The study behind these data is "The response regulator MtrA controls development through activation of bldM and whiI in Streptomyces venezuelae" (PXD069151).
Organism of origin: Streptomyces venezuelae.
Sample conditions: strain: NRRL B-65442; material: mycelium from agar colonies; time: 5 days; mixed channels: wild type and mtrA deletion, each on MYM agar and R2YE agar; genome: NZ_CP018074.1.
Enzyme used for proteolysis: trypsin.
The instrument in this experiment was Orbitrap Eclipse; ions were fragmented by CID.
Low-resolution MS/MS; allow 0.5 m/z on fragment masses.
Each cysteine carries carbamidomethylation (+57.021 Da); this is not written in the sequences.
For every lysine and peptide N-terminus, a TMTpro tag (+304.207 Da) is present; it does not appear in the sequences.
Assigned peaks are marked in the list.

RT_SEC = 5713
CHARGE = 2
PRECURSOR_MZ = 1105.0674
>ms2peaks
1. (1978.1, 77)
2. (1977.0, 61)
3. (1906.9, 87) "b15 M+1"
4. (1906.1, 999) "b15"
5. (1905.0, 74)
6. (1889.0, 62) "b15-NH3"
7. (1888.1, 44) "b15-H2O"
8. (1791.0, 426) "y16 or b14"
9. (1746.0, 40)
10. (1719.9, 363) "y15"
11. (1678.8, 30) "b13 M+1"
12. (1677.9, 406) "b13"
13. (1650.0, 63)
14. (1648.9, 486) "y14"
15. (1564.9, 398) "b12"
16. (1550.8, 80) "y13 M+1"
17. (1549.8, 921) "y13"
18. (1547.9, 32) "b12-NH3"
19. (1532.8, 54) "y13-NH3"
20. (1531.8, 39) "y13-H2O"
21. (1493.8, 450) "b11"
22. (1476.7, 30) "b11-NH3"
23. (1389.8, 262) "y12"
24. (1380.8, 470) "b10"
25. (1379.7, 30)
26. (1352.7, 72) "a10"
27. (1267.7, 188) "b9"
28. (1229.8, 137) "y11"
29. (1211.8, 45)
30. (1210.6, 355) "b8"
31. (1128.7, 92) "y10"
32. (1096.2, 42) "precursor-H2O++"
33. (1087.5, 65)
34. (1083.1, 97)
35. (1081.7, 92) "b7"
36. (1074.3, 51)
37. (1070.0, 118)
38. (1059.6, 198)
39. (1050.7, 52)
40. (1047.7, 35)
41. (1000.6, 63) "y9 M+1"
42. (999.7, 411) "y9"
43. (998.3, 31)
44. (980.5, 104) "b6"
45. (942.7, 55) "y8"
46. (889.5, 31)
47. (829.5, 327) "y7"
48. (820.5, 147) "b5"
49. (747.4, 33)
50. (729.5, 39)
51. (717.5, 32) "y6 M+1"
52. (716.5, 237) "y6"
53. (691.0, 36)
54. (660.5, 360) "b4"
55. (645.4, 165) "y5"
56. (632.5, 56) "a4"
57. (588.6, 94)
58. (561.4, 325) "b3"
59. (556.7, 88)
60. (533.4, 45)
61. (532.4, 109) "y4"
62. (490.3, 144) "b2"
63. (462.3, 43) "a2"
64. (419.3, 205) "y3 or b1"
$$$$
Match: NAAVCCTEGILAILDER [confident, 99%]
Theoretical neutral mass: 2208.1203 Da
Precursor error: -0.0 ppm
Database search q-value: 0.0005
Taxon: Streptomyces venezuelae
Order not shown by the fragments: N1-A2, L14-D15, E16-R17